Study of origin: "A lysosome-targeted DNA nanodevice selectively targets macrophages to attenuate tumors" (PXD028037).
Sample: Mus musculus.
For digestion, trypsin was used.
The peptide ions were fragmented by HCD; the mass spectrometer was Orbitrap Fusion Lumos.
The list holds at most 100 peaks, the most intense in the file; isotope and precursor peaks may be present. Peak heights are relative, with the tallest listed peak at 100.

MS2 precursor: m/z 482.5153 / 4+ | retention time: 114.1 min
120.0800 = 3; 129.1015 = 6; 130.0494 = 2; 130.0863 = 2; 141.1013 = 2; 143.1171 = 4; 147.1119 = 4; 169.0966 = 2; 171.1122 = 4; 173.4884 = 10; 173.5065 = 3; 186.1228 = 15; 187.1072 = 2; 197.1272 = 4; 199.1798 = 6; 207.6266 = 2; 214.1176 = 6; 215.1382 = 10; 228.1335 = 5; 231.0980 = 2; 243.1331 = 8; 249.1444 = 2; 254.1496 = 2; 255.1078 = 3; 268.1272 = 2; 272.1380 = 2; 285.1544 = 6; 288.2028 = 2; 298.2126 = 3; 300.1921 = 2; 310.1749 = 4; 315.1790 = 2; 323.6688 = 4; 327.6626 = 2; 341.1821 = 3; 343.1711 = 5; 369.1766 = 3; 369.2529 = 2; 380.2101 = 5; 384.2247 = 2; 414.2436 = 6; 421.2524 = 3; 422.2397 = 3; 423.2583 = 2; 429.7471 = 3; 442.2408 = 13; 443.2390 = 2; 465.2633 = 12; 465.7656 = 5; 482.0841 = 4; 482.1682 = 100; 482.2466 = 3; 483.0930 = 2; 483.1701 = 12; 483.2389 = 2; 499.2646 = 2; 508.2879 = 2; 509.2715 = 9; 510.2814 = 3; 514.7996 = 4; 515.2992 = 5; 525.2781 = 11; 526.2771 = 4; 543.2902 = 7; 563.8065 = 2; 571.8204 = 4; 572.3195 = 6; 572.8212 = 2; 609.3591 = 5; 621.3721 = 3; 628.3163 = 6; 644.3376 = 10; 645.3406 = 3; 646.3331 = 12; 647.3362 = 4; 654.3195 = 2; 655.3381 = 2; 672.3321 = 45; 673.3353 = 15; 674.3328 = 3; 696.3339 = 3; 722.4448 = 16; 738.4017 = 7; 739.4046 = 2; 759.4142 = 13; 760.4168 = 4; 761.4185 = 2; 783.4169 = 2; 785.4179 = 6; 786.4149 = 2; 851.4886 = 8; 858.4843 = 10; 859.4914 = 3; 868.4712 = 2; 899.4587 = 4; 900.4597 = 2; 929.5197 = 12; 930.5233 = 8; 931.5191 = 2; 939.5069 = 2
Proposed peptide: DRAVTEINVAVLHSFQK, probability 0.99
Chemical formula: C85H139N25O26; Explained intensity: 58%; Protein: Nitric oxide synthase, inducible (Nos2, P29477); Position in protein: 406-422; Taxon: Mus musculus; Stretches of unproven order: D1-R2, F15-Q16
Ion assignments:
120.0800	imm(F)
129.1015	y1-18
130.0863	y1-17
143.1171	internal-AV-28
147.1119	y1
171.1122	internal-AV
186.1228	internal-NV-28
214.1176	internal-NV
215.1382	internal-EI-28
228.1335	internal-IN
231.0980	internal-TE
243.1331	internal-EI
255.1078	b2-17
272.1380	b2
285.1544	internal-NVA
315.1790	a3
323.6688	y5^2
327.6626	b6-18^2
343.1711	b3
380.2101	y6^2
384.2247	internal-NVAV
414.2436	a4
421.2524	internal-AVLH
422.2397	y3
429.7471	y7^2
442.2408	b4
465.2633	y8^2
465.7656	y8^2 iso1
509.2715	y4
514.7996	y9^2
515.2992	y9^2 iso1
525.2781	b5-18
526.2771	b5-18 iso1
543.2902	b5
571.8204	y10^2
628.3163	y5-18
644.3376	a6
645.3406	a6 iso1
646.3331	y5
647.3362	y5 iso1
654.3195	b6-18
672.3321	b6
673.3353	b6 iso1
674.3328	b6 iso2
759.4142	y6
760.4168	y6 iso1
761.4185	y6 iso2
785.4179	b7
786.4149	b7 iso1
858.4843	y7
859.4914	y7 iso1
899.4587	b8
900.4597	b8 iso1
929.5197	y8
930.5233	y8 iso1
931.5191	y8 iso2